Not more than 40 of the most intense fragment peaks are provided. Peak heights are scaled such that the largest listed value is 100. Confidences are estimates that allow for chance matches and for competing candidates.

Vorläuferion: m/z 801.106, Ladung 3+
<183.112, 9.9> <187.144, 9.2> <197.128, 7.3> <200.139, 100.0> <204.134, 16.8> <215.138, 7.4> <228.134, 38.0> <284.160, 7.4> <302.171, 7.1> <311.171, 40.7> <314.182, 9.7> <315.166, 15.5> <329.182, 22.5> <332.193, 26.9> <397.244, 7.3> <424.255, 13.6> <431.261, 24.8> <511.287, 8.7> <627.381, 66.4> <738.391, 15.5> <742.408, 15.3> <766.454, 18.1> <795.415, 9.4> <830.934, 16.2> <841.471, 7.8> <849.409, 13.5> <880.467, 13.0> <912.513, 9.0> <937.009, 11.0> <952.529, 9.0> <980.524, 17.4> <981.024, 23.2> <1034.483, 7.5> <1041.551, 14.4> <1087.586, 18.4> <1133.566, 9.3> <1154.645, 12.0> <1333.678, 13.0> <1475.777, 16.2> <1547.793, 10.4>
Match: NITLSLVANPSHLEAVDPVVQGK - near certain
Calculated monoisotopic mass: 2400.3013 Da | Protein match: 2-oxoglutarate dehydrogenase-like, mitochondrial (OGDHL, Q9ULD0) | Organism: Homo sapiens
Ions assigned: 204.134 is y2, 332.193 is y3, 431.261 is y4, 627.381 is y6, 742.408 is y7, 841.471 is y8, 912.513 is y9, 1041.551 is y10, 1154.645 is y11, 1475.777 is y14, 738.391 is y14^2, 795.415 is y15^2, 830.934 is y16^2, 880.467 is y17^2, 937.009 is y18^2, 980.524 is y19^2, 1087.586 is y21^2, 228.134 is b2, 329.182 is b3, 314.182 is y3-H2O, 315.166 is y3-NH3, 311.171 is b3-H2O, 424.255 is b4-H2O, 511.287 is b5-H2O, 200.139 is a2, 187.144 is int(IT-CO), 197.128 is int(PV), 215.138 is int(IT), 284.160 is int(TLS-H2O), 302.171 is int(TLS), 981.024 is y19^2 M+1

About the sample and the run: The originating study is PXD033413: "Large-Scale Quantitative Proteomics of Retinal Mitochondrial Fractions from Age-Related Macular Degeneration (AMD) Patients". Organism(s): Homo sapiens. Sample conditions: material: retinal pigment epithelium, organelle-enriched fraction; clinical group: early AMD (Minnesota Grading System stage 2). Proteins were proteolysed with trypsin. The spectra were recorded on Orbitrap Fusion Lumos.